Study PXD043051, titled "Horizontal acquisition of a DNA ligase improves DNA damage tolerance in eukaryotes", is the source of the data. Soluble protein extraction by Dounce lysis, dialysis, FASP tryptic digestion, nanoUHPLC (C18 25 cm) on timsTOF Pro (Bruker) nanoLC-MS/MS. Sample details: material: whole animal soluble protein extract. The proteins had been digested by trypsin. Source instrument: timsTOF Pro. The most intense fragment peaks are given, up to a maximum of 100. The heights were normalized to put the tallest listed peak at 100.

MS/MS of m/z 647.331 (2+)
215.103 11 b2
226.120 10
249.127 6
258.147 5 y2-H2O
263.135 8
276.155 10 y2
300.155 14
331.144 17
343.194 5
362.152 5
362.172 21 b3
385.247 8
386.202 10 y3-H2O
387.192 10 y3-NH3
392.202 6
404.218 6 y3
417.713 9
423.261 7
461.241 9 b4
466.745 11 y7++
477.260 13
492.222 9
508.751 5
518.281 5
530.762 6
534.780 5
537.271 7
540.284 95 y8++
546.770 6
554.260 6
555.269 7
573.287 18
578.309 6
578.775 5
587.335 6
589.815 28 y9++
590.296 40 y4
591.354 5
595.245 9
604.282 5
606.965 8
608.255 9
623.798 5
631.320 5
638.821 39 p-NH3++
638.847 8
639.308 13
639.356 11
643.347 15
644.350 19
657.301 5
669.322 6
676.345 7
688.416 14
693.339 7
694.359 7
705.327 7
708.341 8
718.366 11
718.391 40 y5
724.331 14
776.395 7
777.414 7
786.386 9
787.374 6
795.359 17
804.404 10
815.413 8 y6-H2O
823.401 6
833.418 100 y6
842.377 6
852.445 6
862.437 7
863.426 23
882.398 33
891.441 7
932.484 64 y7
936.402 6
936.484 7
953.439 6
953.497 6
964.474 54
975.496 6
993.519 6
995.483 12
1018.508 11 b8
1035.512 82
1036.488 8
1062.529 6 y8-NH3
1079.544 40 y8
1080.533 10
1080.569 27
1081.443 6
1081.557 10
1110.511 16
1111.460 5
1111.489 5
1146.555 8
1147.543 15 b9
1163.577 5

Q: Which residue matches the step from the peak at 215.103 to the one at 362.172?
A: The gap equals 147.069 and corresponds to phenylalanine (F), which has a residue mass of 147.068.

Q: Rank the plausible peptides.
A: {"DVFVDKWQEK": "almost certain"}

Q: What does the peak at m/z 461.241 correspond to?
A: The signal at m/z 461.241 is annotated b4: the first 4 residues (DVFV), charge 1+.

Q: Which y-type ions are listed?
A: y2, y3, y4, y5, y6, y7, y8 and y9.

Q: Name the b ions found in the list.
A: b2, b3, b4, b8 and b9.